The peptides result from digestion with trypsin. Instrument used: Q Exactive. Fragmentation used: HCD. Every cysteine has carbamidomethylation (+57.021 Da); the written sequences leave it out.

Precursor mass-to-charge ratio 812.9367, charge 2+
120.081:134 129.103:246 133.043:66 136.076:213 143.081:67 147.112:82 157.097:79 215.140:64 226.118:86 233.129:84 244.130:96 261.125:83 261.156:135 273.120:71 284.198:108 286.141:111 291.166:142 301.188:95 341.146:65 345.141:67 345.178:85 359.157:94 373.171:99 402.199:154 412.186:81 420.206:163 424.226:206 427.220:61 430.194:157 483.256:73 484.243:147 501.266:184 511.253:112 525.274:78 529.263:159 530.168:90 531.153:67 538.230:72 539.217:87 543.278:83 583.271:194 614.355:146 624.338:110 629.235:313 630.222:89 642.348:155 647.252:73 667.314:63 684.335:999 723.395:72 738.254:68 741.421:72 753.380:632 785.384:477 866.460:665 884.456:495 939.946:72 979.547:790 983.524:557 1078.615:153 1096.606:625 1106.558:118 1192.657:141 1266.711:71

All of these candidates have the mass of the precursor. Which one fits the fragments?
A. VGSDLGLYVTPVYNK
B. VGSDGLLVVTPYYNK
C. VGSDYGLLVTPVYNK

Selected: B, VGSDGLLVVTPYYNK. b and y ions with a match: 11 for A, 14 for B and 7 for C.

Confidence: near certain
Peak annotations:
mz,ion
129.103,a2
136.076,imm. Y
147.112,y1
157.097,b2
226.118,b3-H2O
233.129,int. PY-CO
244.130,b3
261.125,int. PY
261.156,y2
284.198,int. GLL
286.141,int. DGL
341.146,b4-H2O
359.157,b4
373.171,int. SDGL
483.256,y8-H2O(2+)
501.266,a6
511.253,b6-H2O
529.263,b6
538.230,int. PYYN
614.355,a7
624.338,b7-H2O
642.348,b7
667.314,y5-NH3
684.335,y5
741.421,b8
785.384,y6
884.456,y7
983.524,y8
1096.606,y9
1192.657,y10-NH3
1266.711,y11
Likely interfering peptide: ESGCNVIIGLYEGSK, 2+, precursor 813.40. Ions: y3 291.166, y5 583.271, y7 753.380, y8 866.460, y9 979.547, y10 1078.615